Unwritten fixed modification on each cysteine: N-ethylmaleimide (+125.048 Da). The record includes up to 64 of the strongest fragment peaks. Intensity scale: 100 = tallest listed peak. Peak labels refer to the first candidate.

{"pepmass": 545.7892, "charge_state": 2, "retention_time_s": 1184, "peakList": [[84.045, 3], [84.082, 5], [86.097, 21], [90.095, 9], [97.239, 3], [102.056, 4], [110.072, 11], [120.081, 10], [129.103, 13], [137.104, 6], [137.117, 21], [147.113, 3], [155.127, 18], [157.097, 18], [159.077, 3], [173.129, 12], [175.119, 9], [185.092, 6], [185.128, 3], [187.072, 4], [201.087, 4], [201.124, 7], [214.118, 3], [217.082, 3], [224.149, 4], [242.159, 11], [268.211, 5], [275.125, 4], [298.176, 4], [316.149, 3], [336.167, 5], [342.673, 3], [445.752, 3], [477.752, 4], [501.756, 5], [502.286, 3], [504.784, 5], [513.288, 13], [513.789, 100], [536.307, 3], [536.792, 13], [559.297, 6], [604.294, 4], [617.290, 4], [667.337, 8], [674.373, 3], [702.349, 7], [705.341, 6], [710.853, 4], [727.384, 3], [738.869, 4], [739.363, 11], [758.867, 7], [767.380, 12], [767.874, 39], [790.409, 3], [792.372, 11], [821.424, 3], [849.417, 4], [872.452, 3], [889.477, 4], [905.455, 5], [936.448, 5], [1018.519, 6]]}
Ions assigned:
immonium F: 120.081
y1-H2O: 137.117
y1: 155.127
y2-H2O: 224.149
y2: 242.159
b6-H2O++: 342.673
prec-CH4SO++: 513.789
y5-CH4SO: 559.297
b6: 702.349
a7: 821.424
b7: 849.417
b8-CH4SO: 872.452
b8: 936.448
Sequence: R(+10)VTTSM(ox)FSK(+8) [uncertain]
Measured neutral mass: 1089.564 Da

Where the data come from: The sample is from Drosophila melanogaster. Conditions of this sample: strain: S2R+; material: cells; silac mix: Hakai knockdown (heavy) vs lacZ control knockdown (light), forward. Protein digestion was performed with trypsin. Peptides were fragmented with HCD and the spectra were recorded on Q Exactive Plus.